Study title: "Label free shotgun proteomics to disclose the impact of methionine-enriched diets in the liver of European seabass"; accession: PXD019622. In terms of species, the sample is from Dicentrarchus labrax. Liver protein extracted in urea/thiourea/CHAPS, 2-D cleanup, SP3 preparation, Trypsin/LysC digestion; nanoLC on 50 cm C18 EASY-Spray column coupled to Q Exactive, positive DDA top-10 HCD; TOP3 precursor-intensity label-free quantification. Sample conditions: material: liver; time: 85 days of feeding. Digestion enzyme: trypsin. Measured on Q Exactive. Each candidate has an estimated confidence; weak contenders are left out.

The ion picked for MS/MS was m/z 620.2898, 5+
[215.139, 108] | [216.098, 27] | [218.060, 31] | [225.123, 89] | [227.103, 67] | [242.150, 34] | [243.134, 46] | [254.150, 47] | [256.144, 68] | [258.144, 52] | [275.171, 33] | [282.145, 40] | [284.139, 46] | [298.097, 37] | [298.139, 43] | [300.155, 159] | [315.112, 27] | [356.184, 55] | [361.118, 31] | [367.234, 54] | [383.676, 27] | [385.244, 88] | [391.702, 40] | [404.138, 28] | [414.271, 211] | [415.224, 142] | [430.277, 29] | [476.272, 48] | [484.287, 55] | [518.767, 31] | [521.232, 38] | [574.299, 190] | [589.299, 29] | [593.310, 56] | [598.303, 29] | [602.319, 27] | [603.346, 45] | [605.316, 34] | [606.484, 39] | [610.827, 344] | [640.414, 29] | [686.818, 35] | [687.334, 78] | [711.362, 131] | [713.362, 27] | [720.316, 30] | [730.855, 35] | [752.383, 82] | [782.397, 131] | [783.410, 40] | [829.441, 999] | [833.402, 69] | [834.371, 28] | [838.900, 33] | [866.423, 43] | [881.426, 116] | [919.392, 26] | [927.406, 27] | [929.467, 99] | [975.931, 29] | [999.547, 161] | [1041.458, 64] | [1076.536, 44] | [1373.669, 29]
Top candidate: APWGC(cam)VGHGSLYHSQSPEAFFAHC(cam)PGIK
Probability: 90%
PTMs: carbamidomethylation on C5 and carbamidomethylation on C24
Explained intensity: 24%
Backbone bonds with an ion: 9 of 27
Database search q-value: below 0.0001
Protein match: 2-oxoisovalerate dehydrogenase subunit beta, mitochondrial (bckdhb, A0A8C4E114)
Peak identities: y4 at 414.271, y5 at 574.299, y6 at 711.362, y7 at 782.397, y8 at 929.467, y12++ at 687.334, y6++ at 356.184, GSL internal at 258.144, y9 at 1076.536, PEA internal at 298.139, y7++ at 391.702, y13++ at 730.855, y12 at 1373.669, b18++ at 975.931, WGC(cam) internal at 404.138, C(cam)PG internal at 315.112